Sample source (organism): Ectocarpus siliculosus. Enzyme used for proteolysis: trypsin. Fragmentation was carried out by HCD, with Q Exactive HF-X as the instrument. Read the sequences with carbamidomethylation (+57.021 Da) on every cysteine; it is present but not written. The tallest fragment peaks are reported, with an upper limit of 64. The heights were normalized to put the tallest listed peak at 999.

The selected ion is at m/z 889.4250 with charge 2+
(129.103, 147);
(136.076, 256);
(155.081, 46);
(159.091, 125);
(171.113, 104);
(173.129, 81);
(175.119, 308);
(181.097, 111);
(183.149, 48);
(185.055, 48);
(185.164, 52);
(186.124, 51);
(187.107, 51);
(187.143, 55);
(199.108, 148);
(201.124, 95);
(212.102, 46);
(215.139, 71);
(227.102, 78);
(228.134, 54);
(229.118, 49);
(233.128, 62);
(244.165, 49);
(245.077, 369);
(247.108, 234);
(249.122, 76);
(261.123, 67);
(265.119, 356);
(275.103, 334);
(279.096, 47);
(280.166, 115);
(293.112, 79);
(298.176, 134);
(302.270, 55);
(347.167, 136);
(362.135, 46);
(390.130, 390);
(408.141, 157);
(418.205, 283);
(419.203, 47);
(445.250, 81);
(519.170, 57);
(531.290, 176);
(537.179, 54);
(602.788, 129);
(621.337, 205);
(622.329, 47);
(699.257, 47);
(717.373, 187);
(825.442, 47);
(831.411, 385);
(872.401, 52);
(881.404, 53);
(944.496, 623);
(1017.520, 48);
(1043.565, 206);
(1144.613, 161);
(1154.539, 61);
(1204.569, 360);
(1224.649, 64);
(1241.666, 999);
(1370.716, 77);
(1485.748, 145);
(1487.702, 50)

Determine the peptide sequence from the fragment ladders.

Precursor neutral mass is 1776.835 Da (m/z 889.4250, charge state 2+).

y ladder, read from the C-terminal end, beginning with water plus a proton (19.018):
y1 175.119: +156.101 = R
y3 347.167: +172.048 = possibly D + G (order not shown)
y4 418.205: +71.038 = A
y5 531.290: +113.085 = L/I
y6 717.373: +186.083 = W
y7 831.411: +114.038 = N
y8 944.496: +113.085 = L/I
y9 1043.565: +99.069 = V
y10 1144.613: +101.048 = T
y11 1241.666: +97.053 = P
y12 1370.716: +129.050 = E
y13 1485.748: +115.032 = D
Difference between MH+ and the last y ion: 292.09 = possibly E + Y (order not shown)

Series: b; read from: N-terminus; start: a proton (1.007):
b2 293.112: +292.105 = possibly E + Y (order not shown)
b3 408.141: +115.029 = D
b4 537.179: +129.038 = E

Combined: <gap 292.105>DEPTVLNWLA<gap 172.048>R. These steps give only the mass of each gap. Read L as L or I.

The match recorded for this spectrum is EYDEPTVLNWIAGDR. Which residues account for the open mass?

EY accounts for the 292.105 gap (calc. 292.106).
GD accounts for the 172.048 gap (calc. 172.048).
Its calculated mass is 1776.832 Da, and the precursor gives 1776.835.

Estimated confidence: 99%
Marked peaks: y1 175.12; y3 347.17; y4 418.21; y5 531.29; y6 717.37; y7 831.41; y8 944.50; y9 1043.57; y10 1144.61; y11 1241.67; y11^2 621.34; y12 1370.72; y13 1485.75; b2 293.11; b3 408.14; b4 537.18; y11-NH3 1224.65; b2-H2O 275.10; b3-H2O 390.13; b4-H2O 519.17; a2 265.12; internal PT-CO 171.11; internal TV-CO 173.13; internal PT-H2O 181.10; internal PT 199.11; internal TV 201.12; internal EP 227.10; internal LN 228.13; internal DE 245.08; internal YD 279.10; internal PTV-H2O 280.17; internal PTV 298.18; imm Y 136.08; imm W 159.09